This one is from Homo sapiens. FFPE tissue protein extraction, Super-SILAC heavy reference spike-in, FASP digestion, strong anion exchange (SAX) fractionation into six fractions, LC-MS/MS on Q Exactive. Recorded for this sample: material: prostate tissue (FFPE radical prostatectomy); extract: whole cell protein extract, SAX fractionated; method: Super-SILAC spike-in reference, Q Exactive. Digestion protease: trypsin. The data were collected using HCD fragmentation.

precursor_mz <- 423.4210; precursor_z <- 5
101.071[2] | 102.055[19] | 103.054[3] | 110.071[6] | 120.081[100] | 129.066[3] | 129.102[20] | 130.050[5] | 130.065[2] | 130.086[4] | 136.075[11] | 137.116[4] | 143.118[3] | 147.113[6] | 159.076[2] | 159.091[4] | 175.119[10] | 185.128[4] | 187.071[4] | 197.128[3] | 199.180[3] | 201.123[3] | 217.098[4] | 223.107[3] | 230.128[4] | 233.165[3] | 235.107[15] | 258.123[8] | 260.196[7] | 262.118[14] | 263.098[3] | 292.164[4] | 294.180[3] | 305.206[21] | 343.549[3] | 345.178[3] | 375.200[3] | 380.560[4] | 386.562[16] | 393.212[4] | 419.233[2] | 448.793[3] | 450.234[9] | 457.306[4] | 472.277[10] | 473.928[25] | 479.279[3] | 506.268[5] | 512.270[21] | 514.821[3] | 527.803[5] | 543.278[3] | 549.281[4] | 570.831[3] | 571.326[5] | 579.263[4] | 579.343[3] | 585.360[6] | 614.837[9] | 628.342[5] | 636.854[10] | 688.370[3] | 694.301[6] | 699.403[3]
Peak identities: 175.119: y1; 457.306: y7^2; 305.206: y7^3; 514.821: y8^2; 343.549: y8^3; 579.343: y9^2; 386.562: y9^3; 636.854: y10^2; 473.928: y11^3; 512.270: y12^3; 292.164: b2; 393.212: b3; 450.234: b4; 694.301: b6; 448.793: y7-NH3^2; 570.831: y9-NH3^2; 628.342: y10-NH3^2; 375.200: b3-H2O; 159.076: TG internal; 187.071: GE internal; 201.123: TV internal; 102.055: imm(E); 120.081: imm(F); 136.075: imm(Y)
Ranking:
#1 KYTGEDFDEDLRTVLRR, probability 0.99
Mods: none
Formula: C91H145N27O31
Monoisotopic mass: 2112.0600 Da
Backbone bonds with an ion: 10 of 16
Protein match: Cytoplasmic dynein 1 heavy chain 1 (DYNC1H1, Q14204)
Organism: Homo sapiens
Neutral mass: 2112.069 Da
Stretches of unproven order: K1-Y2, L11-R16